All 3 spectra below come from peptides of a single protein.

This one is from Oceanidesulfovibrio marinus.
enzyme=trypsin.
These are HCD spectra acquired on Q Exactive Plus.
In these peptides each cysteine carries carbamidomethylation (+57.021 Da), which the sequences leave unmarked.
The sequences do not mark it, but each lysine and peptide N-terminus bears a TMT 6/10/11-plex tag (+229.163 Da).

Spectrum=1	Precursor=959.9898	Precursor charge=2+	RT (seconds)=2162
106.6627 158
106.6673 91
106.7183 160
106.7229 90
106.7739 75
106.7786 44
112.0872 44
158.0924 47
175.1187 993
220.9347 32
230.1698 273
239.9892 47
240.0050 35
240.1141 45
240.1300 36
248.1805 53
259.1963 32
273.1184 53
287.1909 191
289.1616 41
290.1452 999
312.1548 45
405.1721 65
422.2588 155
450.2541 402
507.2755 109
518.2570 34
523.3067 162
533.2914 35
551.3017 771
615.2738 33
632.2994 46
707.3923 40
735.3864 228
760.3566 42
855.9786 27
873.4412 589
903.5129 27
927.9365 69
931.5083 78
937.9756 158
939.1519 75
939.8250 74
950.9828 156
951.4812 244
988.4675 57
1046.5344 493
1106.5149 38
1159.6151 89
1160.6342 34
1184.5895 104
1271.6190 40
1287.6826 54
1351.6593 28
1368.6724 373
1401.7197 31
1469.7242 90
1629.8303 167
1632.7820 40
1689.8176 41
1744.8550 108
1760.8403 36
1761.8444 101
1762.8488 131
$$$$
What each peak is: 175.1187 y1+ | 290.1452 y2+ | 405.1721 y3+ | 518.2570 y4+ | 632.2994 y5+ | 760.3566 y6+ | 873.4412 y7+ | 988.4675 y8+ | 1184.5895 y10+ | 1271.6190 y11+ | 1368.6724 y12+ | 1469.7242 y13+ | 1632.7820 y14+ | 287.1909 b1+ | 450.2541 b2+ | 551.3017 b3+ | 735.3864 b5+ | 931.5083 b7+ | 1046.5344 b8+ | 1159.6151 b9+ | 1287.6826 b10+ | 1401.7197 b11+ | 1629.8303 b13+ | 1744.8550 b14+ | 158.0924 y1-NH3+ | 273.1184 y2-NH3+ | 615.2738 y5-NH3+ | 533.2914 b3-H2O+ | 259.1963 a1+ | 422.2588 a2+ | 523.3067 a3+ | 707.3923 a5+ | 903.5129 a7+ | 950.9828 parent-H2O++ | 951.4812 parent-NH3++ | 312.1548 PVD internal | 112.0872 R-NH3 immonium | 230.1698 whole tag
Possible peptides:
1) GYTPSPVDIQNLDDR (99%)

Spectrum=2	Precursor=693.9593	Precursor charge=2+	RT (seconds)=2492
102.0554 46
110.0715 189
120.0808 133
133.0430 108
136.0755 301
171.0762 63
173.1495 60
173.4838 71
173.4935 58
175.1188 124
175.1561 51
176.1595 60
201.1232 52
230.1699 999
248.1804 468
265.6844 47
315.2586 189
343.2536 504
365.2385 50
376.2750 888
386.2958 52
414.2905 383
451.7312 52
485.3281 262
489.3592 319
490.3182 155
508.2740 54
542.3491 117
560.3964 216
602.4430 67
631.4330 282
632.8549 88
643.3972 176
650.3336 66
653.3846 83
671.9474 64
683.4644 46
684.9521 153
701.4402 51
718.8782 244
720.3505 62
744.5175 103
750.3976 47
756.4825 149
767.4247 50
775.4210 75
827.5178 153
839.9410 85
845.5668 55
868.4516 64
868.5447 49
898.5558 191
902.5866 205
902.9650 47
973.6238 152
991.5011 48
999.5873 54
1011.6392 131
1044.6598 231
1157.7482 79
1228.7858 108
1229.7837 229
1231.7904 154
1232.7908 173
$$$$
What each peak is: 376.2750 y1+ | 489.3592 y2+ | 560.3964 y3+ | 631.4330 y4+ | 744.5175 y5+ | 845.5668 y6+ | 902.5866 y7+ | 973.6238 y8+ | 1044.6598 y9+ | 343.2536 b1+ | 414.2905 b2+ | 485.3281 b3+ | 542.3491 b4+ | 643.3972 b5+ | 756.4825 b6+ | 827.5178 b7+ | 898.5558 b8+ | 1011.6392 b9+ | 315.2586 a1+ | 386.2958 a2+ | 684.9521 parent-H2O++ | 230.1699 whole tag
Possible peptides:
1) LAAGTIAAIK (99%)

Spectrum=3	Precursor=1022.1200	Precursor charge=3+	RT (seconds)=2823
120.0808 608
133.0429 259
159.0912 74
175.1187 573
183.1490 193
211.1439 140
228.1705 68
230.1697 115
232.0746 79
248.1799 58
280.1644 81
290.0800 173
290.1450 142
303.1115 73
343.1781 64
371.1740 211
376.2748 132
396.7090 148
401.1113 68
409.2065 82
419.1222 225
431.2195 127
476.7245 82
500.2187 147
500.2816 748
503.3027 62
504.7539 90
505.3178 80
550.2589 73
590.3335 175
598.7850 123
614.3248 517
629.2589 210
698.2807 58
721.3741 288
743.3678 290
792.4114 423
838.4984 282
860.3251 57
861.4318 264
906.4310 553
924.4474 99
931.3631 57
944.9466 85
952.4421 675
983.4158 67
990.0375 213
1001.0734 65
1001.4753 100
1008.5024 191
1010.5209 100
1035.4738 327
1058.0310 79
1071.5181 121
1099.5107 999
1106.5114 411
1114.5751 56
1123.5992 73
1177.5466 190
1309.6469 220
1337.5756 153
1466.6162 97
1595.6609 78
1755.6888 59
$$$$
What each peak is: 175.1187 y1+ | 290.1450 y2+ | 500.2816 y4+ | 614.3248 y5+ | 743.3678 y6+ | 906.4310 y7+ | 1035.4738 y8+ | 1106.5114 y9+ | 1177.5466 y10+ | 1337.5756 y11+ | 1466.6162 y12+ | 1595.6609 y13+ | 1755.6888 y14+ | 983.4158 y16++ | 503.3027 b3+ | 590.3335 b4+ | 721.3741 b5+ | 792.4114 b6+ | 952.4421 b7+ | 1099.5107 b8+ | 1309.6469 b10+ | 924.4474 a7+ | 1071.5181 a8+ | 183.1490 PL-CO internal | 211.1439 PL internal | 232.0746 AC internal | 290.0800 CE internal | 303.1115 CAA internal | 371.1740 PLC internal | 401.1113 CEE-H2O internal | 419.1222 CEE internal | 500.2187 PLCE internal | 629.2589 PLCEE internal | 120.0808 F immonium | 133.0429 C(cam) immonium | 230.1697 whole tag
Possible peptides:
1) ATTSMACFPLCEECAAEYENPLDR (99%)

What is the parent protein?
Carbamoyltransferase (hypF, A0ABX6NK27).

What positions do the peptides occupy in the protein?
ATTSMACFPLCEECAAEYENPLDR (159-182), LAAGTIAAIK (222-231), GYTPSPVDIQNLDDR (423-437).

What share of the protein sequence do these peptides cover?
Coverage by residue: 49 of 801 (6%).